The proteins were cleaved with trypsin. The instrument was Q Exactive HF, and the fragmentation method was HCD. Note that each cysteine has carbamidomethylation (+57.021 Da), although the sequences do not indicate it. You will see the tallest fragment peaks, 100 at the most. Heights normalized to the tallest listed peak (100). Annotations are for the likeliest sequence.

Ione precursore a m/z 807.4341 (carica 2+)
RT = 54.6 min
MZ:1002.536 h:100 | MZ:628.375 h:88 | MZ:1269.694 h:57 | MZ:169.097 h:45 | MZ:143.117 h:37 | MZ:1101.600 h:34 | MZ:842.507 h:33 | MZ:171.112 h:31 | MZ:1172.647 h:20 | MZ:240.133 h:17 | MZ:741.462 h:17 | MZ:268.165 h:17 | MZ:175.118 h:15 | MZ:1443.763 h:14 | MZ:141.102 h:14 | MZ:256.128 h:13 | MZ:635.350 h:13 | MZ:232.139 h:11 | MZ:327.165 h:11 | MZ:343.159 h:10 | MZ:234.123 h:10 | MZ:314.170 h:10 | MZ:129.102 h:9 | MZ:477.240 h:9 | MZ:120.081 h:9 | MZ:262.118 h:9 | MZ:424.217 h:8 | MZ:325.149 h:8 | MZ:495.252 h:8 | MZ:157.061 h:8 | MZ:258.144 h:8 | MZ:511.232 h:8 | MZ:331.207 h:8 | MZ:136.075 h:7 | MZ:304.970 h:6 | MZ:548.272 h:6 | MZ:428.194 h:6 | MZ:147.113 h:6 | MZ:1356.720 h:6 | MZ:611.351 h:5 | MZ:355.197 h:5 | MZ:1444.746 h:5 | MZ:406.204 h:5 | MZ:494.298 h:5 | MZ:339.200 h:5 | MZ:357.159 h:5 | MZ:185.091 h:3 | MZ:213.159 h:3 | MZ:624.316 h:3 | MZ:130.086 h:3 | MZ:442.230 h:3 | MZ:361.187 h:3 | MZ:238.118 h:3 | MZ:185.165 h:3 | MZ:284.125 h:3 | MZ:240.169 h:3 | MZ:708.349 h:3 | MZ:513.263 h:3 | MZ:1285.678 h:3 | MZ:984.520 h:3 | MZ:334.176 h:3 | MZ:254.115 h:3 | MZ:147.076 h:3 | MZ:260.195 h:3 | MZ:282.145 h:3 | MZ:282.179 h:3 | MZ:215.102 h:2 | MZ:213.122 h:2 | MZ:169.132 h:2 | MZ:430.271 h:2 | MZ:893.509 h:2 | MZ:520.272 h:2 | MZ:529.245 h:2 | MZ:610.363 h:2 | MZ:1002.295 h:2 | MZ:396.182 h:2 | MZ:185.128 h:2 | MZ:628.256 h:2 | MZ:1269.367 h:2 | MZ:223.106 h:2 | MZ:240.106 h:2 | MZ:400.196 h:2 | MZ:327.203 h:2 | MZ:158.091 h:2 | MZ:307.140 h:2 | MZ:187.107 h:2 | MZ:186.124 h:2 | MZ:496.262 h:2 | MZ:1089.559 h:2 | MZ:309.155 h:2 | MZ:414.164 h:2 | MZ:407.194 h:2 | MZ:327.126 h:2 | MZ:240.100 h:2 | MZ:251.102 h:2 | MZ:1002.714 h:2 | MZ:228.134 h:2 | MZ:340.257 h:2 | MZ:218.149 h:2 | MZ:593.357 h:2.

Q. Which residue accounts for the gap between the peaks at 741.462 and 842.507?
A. Subtraction gives 101.045, which matches the residue mass of threonine (T) (101.048).

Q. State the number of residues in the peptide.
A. 16 amino acid residues.

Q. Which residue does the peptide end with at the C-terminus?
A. R, that is, arginine.

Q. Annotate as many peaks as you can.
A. 175.12: y1 +R, 232.14: y2 +G, 331.21: y3 +V, 430.27: y4 +V, 628.38: y6 +PT, 741.46: y7 +I, 842.51: y8 +T, 1002.54: y9 +C, 1101.60: y10 +V, 1172.65: y11 +A, 1269.69: y12 +P, 635.35: y12(2+), 1356.72: y13 +S, 1443.76: y14 +S, 171.11: b2 +AV, 258.14: b3 +S, 442.23: b5 +SP, 513.26: b6 +A, 158.09: y1-NH3, 610.36: y6-H2O, 611.35: y6-NH3, 984.52: y9-H2O, 240.13: b3-H2O, 327.17: b4-H2O, 424.22: b5-H2O, 495.25: b6-H2O, 143.12: a2, 141.10: PA-CO internal, 169.10: PA internal, 185.09: SP internal, 187.11: VS internal, 238.12: SPA-H2O internal, 256.13: SPA internal, 268.17: PAV internal, 343.16: SSPA internal, 355.20: SPAV internal, 428.19: PAVC internal, 529.25: PAVCT internal

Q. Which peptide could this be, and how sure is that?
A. {"AVSSPAVCTIPTVVGR": "99%"}

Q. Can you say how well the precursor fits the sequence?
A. With a calculated m/z of 807.4376, the error comes to -4.4 ppm.

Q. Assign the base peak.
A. The ion y9 gives the peak at m/z 1002.536; it corresponds to the last 9 residues (CTIPTVVGR), charge 1+.